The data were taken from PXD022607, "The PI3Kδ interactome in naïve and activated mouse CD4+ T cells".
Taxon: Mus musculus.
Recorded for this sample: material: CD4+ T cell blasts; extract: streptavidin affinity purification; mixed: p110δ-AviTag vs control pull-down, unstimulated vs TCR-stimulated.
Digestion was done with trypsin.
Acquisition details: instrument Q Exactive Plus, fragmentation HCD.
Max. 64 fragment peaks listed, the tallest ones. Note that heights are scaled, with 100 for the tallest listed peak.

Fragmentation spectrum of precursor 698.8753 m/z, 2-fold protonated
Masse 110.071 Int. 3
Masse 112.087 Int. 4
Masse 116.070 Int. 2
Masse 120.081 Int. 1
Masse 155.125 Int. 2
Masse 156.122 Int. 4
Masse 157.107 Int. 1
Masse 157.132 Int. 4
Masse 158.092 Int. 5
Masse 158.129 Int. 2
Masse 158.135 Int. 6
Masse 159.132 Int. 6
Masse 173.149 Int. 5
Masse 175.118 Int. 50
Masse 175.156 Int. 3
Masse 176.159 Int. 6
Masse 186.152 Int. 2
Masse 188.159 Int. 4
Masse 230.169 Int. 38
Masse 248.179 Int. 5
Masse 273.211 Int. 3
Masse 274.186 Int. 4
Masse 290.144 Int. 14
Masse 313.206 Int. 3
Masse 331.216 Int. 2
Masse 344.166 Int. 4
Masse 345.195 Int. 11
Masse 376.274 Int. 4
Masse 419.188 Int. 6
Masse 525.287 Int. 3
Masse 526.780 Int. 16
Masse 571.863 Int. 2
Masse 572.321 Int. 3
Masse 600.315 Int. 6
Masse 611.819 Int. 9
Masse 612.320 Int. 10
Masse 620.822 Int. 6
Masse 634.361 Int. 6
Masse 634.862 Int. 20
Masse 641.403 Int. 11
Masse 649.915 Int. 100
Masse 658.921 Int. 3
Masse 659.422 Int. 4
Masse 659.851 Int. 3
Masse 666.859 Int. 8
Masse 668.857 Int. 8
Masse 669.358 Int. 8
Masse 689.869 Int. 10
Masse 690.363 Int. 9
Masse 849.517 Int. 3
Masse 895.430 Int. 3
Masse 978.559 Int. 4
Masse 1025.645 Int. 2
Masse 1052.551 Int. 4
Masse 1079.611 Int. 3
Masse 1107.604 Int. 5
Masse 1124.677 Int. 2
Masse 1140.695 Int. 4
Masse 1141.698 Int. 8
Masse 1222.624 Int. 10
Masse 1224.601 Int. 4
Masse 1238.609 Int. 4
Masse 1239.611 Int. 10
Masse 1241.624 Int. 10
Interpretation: [TMT6plex]-DK[TMT6plex]FEEDR
Confidence: secure
PTMs: a TMT 6/10/11-plex tag on the N-terminus and a TMT 6/10/11-plex tag on K2; Elemental formula: C55[13C]8H99N13[15N]2O20; Calculated monoisotopic mass: 1395.7400 Da; Matched intensity: 41%; Backbone bonds with an ion: 5 of 6; Organism: Mus musculus; Residues whose order the peaks leave open: K2-F3
Peaks accounted for: y1 175.118, y2 290.144, y3 419.188, y6 1052.551, y6++ 526.780, b1 345.195, b3 849.517, b4 978.559, b5 1107.604, b6 1222.624, b6++ 611.819, y1-H2O 157.107, y1-NH3 158.092, a5 1079.611, p-H2O++ 689.869, p-NH3++ 690.363, imm R-NH3 112.087, imm F 120.081, tag ion 230.169, b6++ M+1 612.320